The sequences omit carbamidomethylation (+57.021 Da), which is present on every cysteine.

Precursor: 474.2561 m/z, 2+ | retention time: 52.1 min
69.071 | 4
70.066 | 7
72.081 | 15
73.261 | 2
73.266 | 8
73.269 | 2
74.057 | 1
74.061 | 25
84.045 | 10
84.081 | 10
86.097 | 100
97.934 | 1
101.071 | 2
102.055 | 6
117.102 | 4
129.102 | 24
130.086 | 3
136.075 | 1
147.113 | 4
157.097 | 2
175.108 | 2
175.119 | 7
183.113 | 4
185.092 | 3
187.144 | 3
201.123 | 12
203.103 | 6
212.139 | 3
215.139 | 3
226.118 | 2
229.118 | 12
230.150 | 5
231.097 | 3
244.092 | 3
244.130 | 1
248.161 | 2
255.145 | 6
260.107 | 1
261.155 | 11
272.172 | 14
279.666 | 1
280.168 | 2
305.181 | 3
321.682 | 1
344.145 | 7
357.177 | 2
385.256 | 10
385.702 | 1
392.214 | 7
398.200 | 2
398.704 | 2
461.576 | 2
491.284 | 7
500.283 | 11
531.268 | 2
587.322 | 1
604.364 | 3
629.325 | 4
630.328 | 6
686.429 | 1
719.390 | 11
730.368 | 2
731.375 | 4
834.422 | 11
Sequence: IDDIVSGTK
Chance of being right: 0.99
Other contenders: -
Modified residues: none; Precursor mass error: +0.5 ppm; Matched intensity: 59%; Bond coverage: 8 of 8
Fragment ions:
69.071 | 4 <none>
70.066 | 7 <none>
72.081 | 15 <imm V>
73.261 | 2 <none>
73.266 | 8 <none>
73.269 | 2 <none>
74.057 | 1 <none>
74.061 | 25 <imm T>
84.045 | 10 <none>
84.081 | 10 <imm K-NH3>
86.097 | 100 <imm L/I>
97.934 | 1 <none>
101.071 | 2 <none>
102.055 | 6 <none>
117.102 | 4 <none>
129.102 | 24 <y1-H2O>
130.086 | 3 <y1-NH3>
136.075 | 1 <none>
147.113 | 4 <y1>
157.097 | 2 <none>
175.108 | 2 <none>
175.119 | 7 <none>
183.113 | 4 <none>
185.092 | 3 <none>
187.144 | 3 <none>
201.123 | 12 <a2>
203.103 | 6 <none>
212.139 | 3 <none>
215.139 | 3 <none>
226.118 | 2 <int VSG-H2O>
229.118 | 12 <b2>
230.150 | 5 <y2-H2O>
231.097 | 3 <none>
244.092 | 3 <none>
244.130 | 1 <int VSG>
248.161 | 2 <y2>
255.145 | 6 <none>
260.107 | 1 <none>
261.155 | 11 <none>
272.172 | 14 <none>
279.666 | 1 <none>
280.168 | 2 <none>
305.181 | 3 <y3>
321.682 | 1 <none>
344.145 | 7 <b3>
357.177 | 2 <none>
385.256 | 10 <none>
385.702 | 1 <none>
392.214 | 7 <y4>
398.200 | 2 <none>
398.704 | 2 <none>
461.576 | 2 <none>
491.284 | 7 <y5>
500.283 | 11 <none>
531.268 | 2 <none>
587.322 | 1 <none>
604.364 | 3 <y6>
629.325 | 4 <none>
630.328 | 6 <none>
686.429 | 1 <none>
719.390 | 11 <y7>
730.368 | 2 <none>
731.375 | 4 <none>
834.422 | 11 <y8>
Probable co-eluting peptide: TKQDLTTEDIPR, charge 3, m/z 472.92; its peaks: y1 175.12, y2 272.17, y3 385.26, y4 500.28, y5 629.33, y6 730.37

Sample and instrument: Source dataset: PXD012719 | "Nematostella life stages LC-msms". The origin of the sample is Nematostella vectensis. Digest: trypsin. The spectra come from Q Exactive, and fragmentation was by HCD.